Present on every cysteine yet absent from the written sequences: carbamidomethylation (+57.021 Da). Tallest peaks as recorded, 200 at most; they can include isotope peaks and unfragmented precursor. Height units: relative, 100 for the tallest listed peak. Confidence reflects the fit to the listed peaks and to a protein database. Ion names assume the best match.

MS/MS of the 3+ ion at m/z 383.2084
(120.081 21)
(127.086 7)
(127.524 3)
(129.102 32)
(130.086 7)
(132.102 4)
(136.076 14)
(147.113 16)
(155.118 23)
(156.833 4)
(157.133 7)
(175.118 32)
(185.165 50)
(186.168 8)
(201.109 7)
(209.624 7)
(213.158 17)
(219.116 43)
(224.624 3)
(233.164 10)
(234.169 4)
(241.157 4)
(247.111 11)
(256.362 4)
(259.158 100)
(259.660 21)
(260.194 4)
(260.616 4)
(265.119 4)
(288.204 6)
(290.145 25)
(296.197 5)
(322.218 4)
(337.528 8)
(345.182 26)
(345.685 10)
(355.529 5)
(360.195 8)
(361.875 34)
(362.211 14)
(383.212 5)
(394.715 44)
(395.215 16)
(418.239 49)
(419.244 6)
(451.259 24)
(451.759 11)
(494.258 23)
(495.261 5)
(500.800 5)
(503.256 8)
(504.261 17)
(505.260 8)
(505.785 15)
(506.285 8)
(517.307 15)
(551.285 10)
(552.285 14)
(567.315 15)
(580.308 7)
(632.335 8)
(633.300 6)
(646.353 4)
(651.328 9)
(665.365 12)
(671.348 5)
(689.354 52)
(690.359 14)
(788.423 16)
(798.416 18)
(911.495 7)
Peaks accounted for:
* 175.118 = y1+
* 290.145 = y2+
* 418.239 = y3+
* 209.624 = y3++
* 517.307 = y4+
* 259.158 = y4++
* 632.335 = y5+
* 689.354 = y6+
* 345.182 = y6++
* 788.423 = y7+
* 394.715 = y7++
* 451.259 = y8++
* 247.111 = b2+
* 360.195 = b3+
* 201.109 = y3-NH3++
* 671.348 = y6-H2O+
* 296.197 = b3-CH4SO+
* 567.315 = b6-CH4SO+
* 219.116 = a2+
* 361.875 = precursor-CH4SO+++
* 383.212 = precursor+++
* 185.165 = int. VL-CO
* 213.158 = int. VL
* 186.168 = int. VL-CO 13C
* 259.660 = y4++ 13C
* 345.685 = y6++ 13C
* 362.211 = precursor-CH4SO+++ 13C
* 395.215 = y7++ 13C
* 419.244 = y3+ 13C
* 451.759 = y8++ 13C
* 690.359 = y6+ 13C
Best candidate: M[Oxidation]VLVGDVKDR
Estimated probability: 0.99
Mods: oxidation on M1
Molecular formula: C48H86N14O16S
Calculated mass: 1146.6067 Da
Explained intensity: 65%
Cleavages seen: 8 of 9
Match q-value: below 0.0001
Measured neutral mass: 1146.603 Da

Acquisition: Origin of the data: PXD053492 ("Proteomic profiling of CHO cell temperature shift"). The biological material was derived from Cricetulus griseus. The sample: strain: CHO-K1 (monoclonal antibody producing); material: cells; medium: SFM-II; treatment: 37 °C (no shift). The proteins underwent trypsin digestion. Setup: Orbitrap Eclipse, HCD.